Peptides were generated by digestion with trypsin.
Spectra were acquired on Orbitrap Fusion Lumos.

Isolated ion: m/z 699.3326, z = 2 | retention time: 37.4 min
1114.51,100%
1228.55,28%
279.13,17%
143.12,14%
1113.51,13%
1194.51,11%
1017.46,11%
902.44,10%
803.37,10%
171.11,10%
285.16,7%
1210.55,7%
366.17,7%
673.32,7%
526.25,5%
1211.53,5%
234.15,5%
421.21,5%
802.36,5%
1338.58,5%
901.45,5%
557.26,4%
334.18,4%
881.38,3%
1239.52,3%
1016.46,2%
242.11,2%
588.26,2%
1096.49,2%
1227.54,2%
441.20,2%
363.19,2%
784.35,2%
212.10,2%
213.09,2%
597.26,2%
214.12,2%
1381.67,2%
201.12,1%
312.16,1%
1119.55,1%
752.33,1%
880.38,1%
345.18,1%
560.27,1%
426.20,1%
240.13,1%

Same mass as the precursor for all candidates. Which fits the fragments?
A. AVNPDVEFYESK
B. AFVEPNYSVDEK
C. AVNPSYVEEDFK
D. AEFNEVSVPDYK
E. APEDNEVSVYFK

The answer is A.

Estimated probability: 99%
Interpreted peaks: [(143.12, "a2"), (171.11, "b2"), (234.15, "y2"), (285.16, "b3"), (312.16, "int(PDV)"), (345.18, "y3-H2O"), (363.19, "y3"), (426.20, "int(VNPD)"), (441.20, "int(PDVE)"), (526.25, "y4"), (557.26, "y9++"), (673.32, "y5"), (784.35, "y6-H2O"), (802.36, "y6"), (1016.46, "y8"), (1017.46, "b9-H2O"), (1096.49, "y9-NH3"), (1113.51, "y9")]